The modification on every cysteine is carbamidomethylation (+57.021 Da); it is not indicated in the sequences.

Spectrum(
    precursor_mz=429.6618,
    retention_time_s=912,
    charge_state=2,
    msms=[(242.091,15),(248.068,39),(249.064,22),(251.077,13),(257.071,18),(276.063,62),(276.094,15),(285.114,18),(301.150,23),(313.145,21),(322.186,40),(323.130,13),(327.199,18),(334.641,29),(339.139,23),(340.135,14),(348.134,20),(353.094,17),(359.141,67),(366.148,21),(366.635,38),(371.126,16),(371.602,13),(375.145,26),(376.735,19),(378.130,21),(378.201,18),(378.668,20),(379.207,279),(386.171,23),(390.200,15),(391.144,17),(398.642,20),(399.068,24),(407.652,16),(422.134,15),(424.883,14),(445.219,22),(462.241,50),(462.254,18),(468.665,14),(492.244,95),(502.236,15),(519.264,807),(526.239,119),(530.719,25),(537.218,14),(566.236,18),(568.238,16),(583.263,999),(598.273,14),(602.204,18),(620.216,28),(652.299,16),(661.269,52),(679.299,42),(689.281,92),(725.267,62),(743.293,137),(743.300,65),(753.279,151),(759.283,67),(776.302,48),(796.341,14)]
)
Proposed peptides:
1. DCGM[Oxidation]GFR (confidence 0.98)
Error: -8.1 ppm
Backbone bonds with an ion: 5 of 6
Order taken from the database: F6-R7
Peak assignments: y2 at 322.186, y3 at 379.207, y4 at 526.239, y5 at 583.263, y6 at 743.293, b2 at 276.063, y4-CH4SO at 462.241, y5-CH4SO at 519.264, y5-NH3 at 566.236, y6-CH4SO at 679.299, a2 at 248.068

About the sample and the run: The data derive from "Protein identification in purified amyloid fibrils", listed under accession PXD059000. Sampled organism(s): Mus musculus. Recorded for this sample: health: AL amyloidosis; material: heart; extract: purified amyloid fibrils. Enzyme: trypsin. Mass spectrometer used: timsTOF Pro 2.